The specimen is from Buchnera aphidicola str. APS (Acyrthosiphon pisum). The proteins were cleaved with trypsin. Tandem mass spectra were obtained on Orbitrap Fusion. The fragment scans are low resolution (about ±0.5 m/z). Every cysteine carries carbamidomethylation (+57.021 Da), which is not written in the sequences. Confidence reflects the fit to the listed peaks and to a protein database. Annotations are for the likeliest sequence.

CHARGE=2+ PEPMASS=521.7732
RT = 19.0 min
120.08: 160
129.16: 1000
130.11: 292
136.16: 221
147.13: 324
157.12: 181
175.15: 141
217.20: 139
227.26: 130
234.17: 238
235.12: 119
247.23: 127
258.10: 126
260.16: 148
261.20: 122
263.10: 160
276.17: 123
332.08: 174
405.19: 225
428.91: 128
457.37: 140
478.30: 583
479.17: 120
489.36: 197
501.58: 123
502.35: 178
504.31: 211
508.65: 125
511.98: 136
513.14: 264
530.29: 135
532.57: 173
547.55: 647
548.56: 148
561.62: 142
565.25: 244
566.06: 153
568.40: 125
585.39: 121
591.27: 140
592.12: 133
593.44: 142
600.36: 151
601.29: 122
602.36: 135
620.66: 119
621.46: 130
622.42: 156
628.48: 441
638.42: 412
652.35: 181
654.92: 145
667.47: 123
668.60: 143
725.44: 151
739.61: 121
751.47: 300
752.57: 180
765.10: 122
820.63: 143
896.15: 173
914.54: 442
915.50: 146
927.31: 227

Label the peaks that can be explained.
147.13 y(1) +K
234.17 y(2) +S
478.30 y(4) +PF
638.42 y(5) +C
751.47 y(6) +I
914.54 y(7) +Y
405.19 b(3) +KYI
565.25 b(4) +C
129.16 y(1)-H2O
120.08 imm F
136.16 imm Y
479.17 y(4)+i
752.57 y(6)+i
915.50 y(7)+i

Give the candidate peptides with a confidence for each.
KYICPFSK (prob. 99%)

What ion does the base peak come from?
The m/z 129.16 peak is y(1)-H2O, meaning the last residue (K), charge 1+ after loss of water.

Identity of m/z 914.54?
The annotation at m/z 914.54 is y(7), which stands for the last 7 residues (YICPFSK), charge 1+.

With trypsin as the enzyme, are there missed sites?
After K1; 1 in total.

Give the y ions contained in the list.
y1, y2, y4, y5, y6 and y7.